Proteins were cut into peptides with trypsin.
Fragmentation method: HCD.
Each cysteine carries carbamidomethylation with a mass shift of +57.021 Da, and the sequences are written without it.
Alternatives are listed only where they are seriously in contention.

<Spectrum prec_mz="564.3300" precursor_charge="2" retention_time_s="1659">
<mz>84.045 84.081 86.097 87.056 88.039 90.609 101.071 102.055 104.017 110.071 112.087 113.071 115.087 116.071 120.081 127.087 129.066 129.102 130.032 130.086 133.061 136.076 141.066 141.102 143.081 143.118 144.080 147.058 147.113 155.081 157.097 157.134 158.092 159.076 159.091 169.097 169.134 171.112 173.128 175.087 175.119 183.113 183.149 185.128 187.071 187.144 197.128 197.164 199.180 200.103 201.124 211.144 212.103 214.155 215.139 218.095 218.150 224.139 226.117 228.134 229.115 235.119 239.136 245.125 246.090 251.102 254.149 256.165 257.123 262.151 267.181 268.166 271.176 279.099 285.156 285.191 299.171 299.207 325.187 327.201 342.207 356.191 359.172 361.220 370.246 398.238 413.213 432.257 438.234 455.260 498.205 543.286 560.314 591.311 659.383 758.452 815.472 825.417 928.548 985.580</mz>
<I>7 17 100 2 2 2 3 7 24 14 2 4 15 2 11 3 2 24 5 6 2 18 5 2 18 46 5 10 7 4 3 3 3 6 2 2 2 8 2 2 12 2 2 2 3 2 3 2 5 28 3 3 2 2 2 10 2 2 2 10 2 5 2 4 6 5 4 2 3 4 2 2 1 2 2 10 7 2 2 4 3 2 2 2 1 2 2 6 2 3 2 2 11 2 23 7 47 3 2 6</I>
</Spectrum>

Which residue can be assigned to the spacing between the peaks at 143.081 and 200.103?
A difference of 57.022 is observed; it matches glycine (G), residue mass 57.021.

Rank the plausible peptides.
AAGIGVVQAVSR (very high, 99%)

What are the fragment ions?
| m/z | ion |
|---|---|
| 175.119 | y1+ |
| 262.151 | y2+ |
| 361.220 | y3+ |
| 432.257 | y4+ |
| 560.314 | y5+ |
| 659.383 | y6+ |
| 758.452 | y7+ |
| 815.472 | y8+ |
| 928.548 | y9+ |
| 985.580 | y10+ |
| 143.081 | b2+ |
| 200.103 | b3+ |
| 158.092 | y1-NH3+ |
| 245.125 | y2-NH3+ |
| 543.286 | y5-NH3+ |
| 115.087 | a2+ |
| 129.066 | internal AG |
| 129.102 | internal GV-CO |
| 143.118 | internal GI-CO |
| 157.097 | internal GV |
| 171.112 | internal GI |
| 228.134 | internal VQ |
| 256.165 | internal GVV |
| 299.171 | internal VQA |
| 327.201 | internal VVQ |
| 398.238 | internal VVQA |
| 84.045 | Q-NH3 immonium |
| 86.097 | L/I immonium |
| 101.071 | Q immonium |
| 112.087 | R-NH3 immonium |

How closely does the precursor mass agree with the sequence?
That is an error of -0.4 ppm, since the calculated m/z is 564.3302.